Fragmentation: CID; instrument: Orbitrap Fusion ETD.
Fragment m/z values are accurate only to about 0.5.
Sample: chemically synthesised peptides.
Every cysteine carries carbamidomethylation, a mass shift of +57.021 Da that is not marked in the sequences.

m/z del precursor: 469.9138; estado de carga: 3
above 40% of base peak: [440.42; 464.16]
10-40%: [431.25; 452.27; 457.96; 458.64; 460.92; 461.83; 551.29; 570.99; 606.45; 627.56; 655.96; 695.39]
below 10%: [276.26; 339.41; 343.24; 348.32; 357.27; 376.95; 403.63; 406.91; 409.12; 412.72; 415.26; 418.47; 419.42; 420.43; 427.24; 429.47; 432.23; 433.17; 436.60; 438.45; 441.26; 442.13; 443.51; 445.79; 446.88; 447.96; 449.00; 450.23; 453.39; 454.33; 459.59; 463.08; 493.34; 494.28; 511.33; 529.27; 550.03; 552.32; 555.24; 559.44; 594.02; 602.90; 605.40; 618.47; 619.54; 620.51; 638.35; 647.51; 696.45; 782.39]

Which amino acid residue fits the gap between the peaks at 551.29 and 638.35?
Difference 87.06, in line with serine (S) (residue mass 87.03).

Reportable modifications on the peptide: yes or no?
The answer is no.

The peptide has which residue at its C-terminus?
It is lysine (K).

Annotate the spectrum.
551.29 is y5, 276.26 is y5++, 638.35 is y6, 695.39 is y7, 782.39 is y8, 440.42 is y9++, 570.99 is y12++, 627.56 is y13++, 655.96 is y14++, 529.27 is b6, 511.33 is b6-H2O, 464.16 is precursor-H2O+++, 552.32 is y5 M+1, 696.45 is y7 M+1

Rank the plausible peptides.
PGLSSSPSGSPLHGK
Estimated confidence: confident
Lower-ranked matches: none close

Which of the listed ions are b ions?
b6.

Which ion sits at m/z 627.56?
It is y13++ at m/z 627.56: the last 13 residues (LSSSPSGSPLHGK), charge 2+.

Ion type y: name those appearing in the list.
y5, y6, y7, y8, y9, y12, y13 and y14.